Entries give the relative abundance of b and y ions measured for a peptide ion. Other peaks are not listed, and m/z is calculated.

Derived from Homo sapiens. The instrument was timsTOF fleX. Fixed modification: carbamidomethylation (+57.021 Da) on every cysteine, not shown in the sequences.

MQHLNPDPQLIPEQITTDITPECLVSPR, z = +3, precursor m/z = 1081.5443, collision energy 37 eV
• [1486.231,79] b26^2
• [1442.715,48] b25^2
• [1287.651,26] b11
• [1286.641,40] y11
• [1143.575,28] b20^2
• [1093.052,70] b19^2
• [1058.530,70] y9
• [978.996,91] b17^2
• [978.491,76] y17^2
• [957.482,81] y8
• [929.964,63] y16^2
• [928.472,64] b16^2
• [836.372,53] b7
• [801.414,79] y14^2
• [744.872,78] y13^2
• [644.329,56] b11^2
• [624.292,49] b5
• [529.769,100] y9^2
• [510.249,10] b4
• [397.165,63] b3
• [359.204,55] y3

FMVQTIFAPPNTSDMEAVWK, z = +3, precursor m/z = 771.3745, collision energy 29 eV
• [1374.636,21] y12
• [1277.583,23] y11
• [1180.530,14] y10
• [1066.487,9] y9
• [1017.504,21] y18^2
• [965.440,29] y8
• [938.480,18] b8
• [878.408,15] y7
• [867.443,18] b7
• [796.874,43] y14^2
• [763.381,11] y6
• [723.340,34] y13^2
• [720.375,21] b6
• [687.822,100] y12^2
• [639.295,27] y11^2
• [632.340,12] y5
• [607.291,21] b5
• [503.298,15] y4
• [378.185,12] b3
• [333.192,31] y2
• [279.116,48] b2

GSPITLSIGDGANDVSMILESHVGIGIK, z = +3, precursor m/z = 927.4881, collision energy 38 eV
• [1298.622,84] b14
• [1183.595,63] b13
• [1163.110,57] y23^2
• [1106.568,78] y22^2
• [1063.052,38] y21^2
• [1052.610,27] y10
• [1006.510,81] y20^2
• [998.515,48] b11
• [941.494,74] b10
• [939.526,12] y9
• [920.485,100] y18^2
• [826.467,84] b9
• [810.483,62] y8
• [799.435,86] y15^2
• [769.445,26] b8
• [723.451,54] y7
• [692.387,78] y13^2
• [656.361,23] b7
• [569.329,59] b6
• [355.198,51] b4

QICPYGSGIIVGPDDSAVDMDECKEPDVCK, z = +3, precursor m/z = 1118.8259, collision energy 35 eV
• [1477.149,97] y27^2
• [1188.608,84] b11
• [1133.469,100] y20^2
• [1089.540,89] b10
• [1083.935,66] y19^2
• [1055.424,71] y18^2
• [806.350,44] b7
• [763.302,71] y12^2
• [662.297,54] b5
• [618.292,39] y5

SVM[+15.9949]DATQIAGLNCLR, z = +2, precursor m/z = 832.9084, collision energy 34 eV
• [1331.674,24] y12
• [1145.609,59] y10
• [1044.562,37] y9
• [933.435,27] b9
• [916.503,39] y8
• [862.398,28] b8
• [803.419,76] y7
• [749.313,55] b7
• [732.382,100] y6
• [675.361,34] y5
• [621.255,57] b6
• [562.277,51] y4
• [520.207,73] b5
• [448.234,52] y3

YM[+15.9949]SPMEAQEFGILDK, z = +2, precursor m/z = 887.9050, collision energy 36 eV
• [1464.704,43] y13
• [1377.672,100] y12
• [1230.481,67] b10
• [1149.579,73] y10
• [1020.536,71] y9
• [949.499,48] y8
• [826.311,75] b7
• [821.440,24] y7
• [755.274,67] b6
• [626.231,89] b5
• [545.329,67] y5
• [495.191,91] b4
• [398.138,97] b3
• [375.224,37] y3
• [311.106,92] b2

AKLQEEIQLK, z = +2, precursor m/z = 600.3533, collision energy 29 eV
• [1000.567,100] y8
• [887.483,54] y7
• [812.451,85] b7
• [759.425,54] y6
• [630.382,15] y5

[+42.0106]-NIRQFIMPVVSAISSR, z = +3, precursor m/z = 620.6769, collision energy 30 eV
• [1159.650,45] y11
• [1046.566,57] y10
• [915.526,25] y9
• [818.473,21] y8
• [814.457,11] b6
• [701.373,17] b5
• [620.847,33] b10^2
• [620.336,58] y6
• [458.267,90] y9^2
• [409.740,100] y8^2
• [407.732,55] b6^2
• [351.190,80] b5^2